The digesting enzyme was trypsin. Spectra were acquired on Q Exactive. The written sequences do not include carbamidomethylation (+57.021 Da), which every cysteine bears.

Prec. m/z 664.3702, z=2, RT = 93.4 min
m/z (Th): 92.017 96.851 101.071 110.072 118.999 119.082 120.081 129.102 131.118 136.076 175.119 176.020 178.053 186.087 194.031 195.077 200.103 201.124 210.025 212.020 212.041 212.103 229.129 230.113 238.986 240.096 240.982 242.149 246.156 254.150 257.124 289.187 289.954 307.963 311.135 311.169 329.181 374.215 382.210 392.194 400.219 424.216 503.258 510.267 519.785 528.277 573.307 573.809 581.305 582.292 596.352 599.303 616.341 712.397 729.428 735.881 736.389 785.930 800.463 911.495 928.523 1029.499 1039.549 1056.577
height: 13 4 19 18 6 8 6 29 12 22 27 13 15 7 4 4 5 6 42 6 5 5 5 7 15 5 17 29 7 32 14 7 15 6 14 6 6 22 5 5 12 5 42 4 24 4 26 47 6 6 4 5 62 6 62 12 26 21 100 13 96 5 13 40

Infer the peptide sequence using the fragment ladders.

Neutral precursor mass: 1326.726 Da, from m/z 664.3702 at charge 2+.

y ions in order from the C-terminus, measured from water plus a proton (19.018):
y1 175.119: +156.101 = R
y2 246.156: +71.037 = A
y3 374.215: +128.059 = Q
y4 503.258: +129.043 = E
y5 616.341: +113.083 = L/I
y6 729.428: +113.087 = L/I
y7 800.463: +71.035 = A
y8 928.523: +128.060 = Q
y9 1056.577: +128.054 = Q
The last y ion falls 271.16 short of MH+, which corresponds to an unread stretch

b series read N-terminus first; origin at a proton (1.007):
b ion 400.219: +399.212 = an unread stretch
b ion 528.277: +128.058 = Q
b ion 712.397: +184.120 = a gap that may be A + L/I (this step gives no order)

Result: <gap 271.16>QQALLEQAR, incomplete where a mass is shown. L = Leu or Ile.

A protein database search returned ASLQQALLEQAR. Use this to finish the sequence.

The gap of 271.16 is ASL, calculated 271.153.
Whole peptide: calculated 1326.726 Da, measured 1326.726.

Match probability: 99%
Explained peaks: 101.071: immonium Q; 175.119: y1; 200.103: int(QA); 201.124: int(SL); 229.129: y2-NH3; 242.149: int(LQ); 246.156: y2; 254.150: b3-H2O; 257.124: int(QQ); 311.169: int(SLQ-H2O); 329.181: int(SLQ); 374.215: y3; 382.210: b4-H2O; 400.219: b4; 503.258: y4; 510.267: b5-H2O; 519.785: y9-H2O++; 528.277: b5; 581.305: b6-H2O; 582.292: b6-NH3; 616.341: y5; 712.397: b7; 729.428: y6; 800.463: y7; 911.495: y8-NH3; 928.523: y8; 1039.549: y9-NH3; 1056.577: y9